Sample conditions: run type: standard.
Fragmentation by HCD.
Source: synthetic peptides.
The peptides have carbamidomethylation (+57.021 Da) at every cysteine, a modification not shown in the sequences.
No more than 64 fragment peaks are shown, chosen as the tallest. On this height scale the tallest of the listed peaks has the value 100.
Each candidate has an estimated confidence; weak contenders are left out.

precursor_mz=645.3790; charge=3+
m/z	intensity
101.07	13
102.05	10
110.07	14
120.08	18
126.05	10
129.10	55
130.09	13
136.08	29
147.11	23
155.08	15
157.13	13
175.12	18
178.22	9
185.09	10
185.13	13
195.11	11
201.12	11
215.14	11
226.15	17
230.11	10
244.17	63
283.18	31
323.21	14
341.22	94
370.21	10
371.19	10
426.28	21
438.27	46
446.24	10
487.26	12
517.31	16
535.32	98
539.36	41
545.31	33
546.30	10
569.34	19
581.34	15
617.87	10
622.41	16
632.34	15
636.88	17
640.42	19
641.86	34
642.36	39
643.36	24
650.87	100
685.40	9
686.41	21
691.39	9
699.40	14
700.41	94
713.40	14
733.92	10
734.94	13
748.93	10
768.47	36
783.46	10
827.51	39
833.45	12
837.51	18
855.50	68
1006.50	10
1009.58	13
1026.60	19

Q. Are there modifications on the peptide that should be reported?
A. No modifications to list.

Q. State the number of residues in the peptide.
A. It contains 18 residues.

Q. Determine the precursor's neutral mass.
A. Evaluating 3 × (m/z − 1.00728) gives 1933.115 Da.

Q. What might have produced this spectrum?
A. ARVVITQSPGKYVPPPPK
Estimated probability: 0.99

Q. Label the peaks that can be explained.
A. 650.87 b12++ | 535.32 y5 | 700.41 b13++ | 341.22 y3 | 855.50 b8 | 244.17 y2 | 129.10 y1-H2O | 438.27 y4 | 539.36 b5 | 827.51 a8 | 642.36 b12-NH3++ | 768.47 b7 | 641.86 b12-H2O++ | 545.31 internal-PGKYV | 283.18 internal-PGK | 136.08 Imm-Y | 147.11 y1 | 426.28 b4 | 569.34 b11++ | 226.15 y2-H2O | 622.41 b6-H2O | 155.08 internal-PG | 323.21 y3-H2O | 1009.58 b10 | 130.09 y1-NH3 | 101.07 Imm-Q | 215.14 internal-IT | 195.11 internal-PP | 748.93 b14++ | 185.09 internal-SP | 230.11 internal-TQ | 446.24 internal-PGKY | 370.21 internal-SPGK